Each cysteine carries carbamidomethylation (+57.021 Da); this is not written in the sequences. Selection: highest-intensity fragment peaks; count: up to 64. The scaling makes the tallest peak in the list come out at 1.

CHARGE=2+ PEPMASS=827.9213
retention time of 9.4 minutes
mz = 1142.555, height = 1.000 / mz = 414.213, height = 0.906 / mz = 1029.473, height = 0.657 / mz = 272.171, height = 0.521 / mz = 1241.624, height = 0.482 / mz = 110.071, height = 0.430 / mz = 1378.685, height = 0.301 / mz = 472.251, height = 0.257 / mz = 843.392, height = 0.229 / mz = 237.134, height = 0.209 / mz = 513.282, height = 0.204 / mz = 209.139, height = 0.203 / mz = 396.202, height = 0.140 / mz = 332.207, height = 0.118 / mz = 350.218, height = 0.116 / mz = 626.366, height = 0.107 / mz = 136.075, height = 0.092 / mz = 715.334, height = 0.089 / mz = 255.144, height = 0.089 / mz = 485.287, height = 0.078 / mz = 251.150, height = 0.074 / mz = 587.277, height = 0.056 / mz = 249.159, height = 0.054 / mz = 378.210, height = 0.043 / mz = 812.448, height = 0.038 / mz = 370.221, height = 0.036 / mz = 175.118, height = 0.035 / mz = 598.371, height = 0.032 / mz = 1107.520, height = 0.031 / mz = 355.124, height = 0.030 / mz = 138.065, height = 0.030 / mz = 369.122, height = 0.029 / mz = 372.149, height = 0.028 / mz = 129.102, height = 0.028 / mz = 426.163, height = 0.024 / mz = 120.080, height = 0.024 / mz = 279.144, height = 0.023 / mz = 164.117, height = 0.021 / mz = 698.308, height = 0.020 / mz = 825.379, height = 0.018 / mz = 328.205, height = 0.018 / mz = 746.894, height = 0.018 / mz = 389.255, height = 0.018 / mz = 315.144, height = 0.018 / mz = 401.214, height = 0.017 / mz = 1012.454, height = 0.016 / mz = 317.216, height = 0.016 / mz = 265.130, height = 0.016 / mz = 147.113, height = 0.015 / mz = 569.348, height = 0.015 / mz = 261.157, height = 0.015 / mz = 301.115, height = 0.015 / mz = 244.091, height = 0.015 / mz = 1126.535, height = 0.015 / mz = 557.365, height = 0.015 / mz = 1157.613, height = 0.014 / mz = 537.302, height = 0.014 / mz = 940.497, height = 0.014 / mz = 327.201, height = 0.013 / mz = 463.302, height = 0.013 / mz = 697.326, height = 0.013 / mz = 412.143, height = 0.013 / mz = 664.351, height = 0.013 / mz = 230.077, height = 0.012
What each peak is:
m/z 175.118: y1+ +R
m/z 272.171: y2+ +P
m/z 401.214: y3+ +E
m/z 472.251: y4+ +A
m/z 587.277: y5+ +D
m/z 715.334: y6+ +Q
m/z 843.392: y7+ +Q
m/z 1029.473: y8+ +W
m/z 1142.555: y9+ +L
m/z 1241.624: y10+ +V
m/z 1378.685: y11+ +H
m/z 414.213: b3+ +YLH
m/z 513.282: b4+ +V
m/z 626.366: b5+ +L
m/z 812.448: b6+ +W
m/z 940.497: b7+ +Q
m/z 255.144: y2-NH3+
m/z 697.326: y6-H2O+
m/z 698.308: y6-NH3+
m/z 825.379: y7-H2O+
m/z 1012.454: y8-NH3+
m/z 396.202: b3-H2O+
m/z 249.159: a2+
m/z 485.287: a4+
m/z 598.371: a5+
m/z 209.139: int HV-CO
m/z 237.134: int HV
m/z 244.091: int QD
m/z 251.150: int LH
m/z 315.144: int WQ
m/z 350.218: int LHV
m/z 372.149: int QQD
m/z 463.302: int LHVL
m/z 110.071: imm H
m/z 136.075: imm Y
Top candidate: YLHVLWQQDAEPR [0.99]
Elemental formula: C76H111N21O21; Calculated monoisotopic mass: 1653.8263 Da; Precursor mass error: +1.0 ppm; Matched intensity: 90%; Cleavages seen: 11 of 12; Measured neutral mass: 1653.828 Da; Residues whose order the peaks leave open: Y1-L2

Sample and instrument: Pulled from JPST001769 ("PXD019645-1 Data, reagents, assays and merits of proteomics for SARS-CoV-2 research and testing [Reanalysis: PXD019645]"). Protein digestion was performed with trypsin. The mass spectrometer used for acquisition was Orbitrap Fusion Lumos.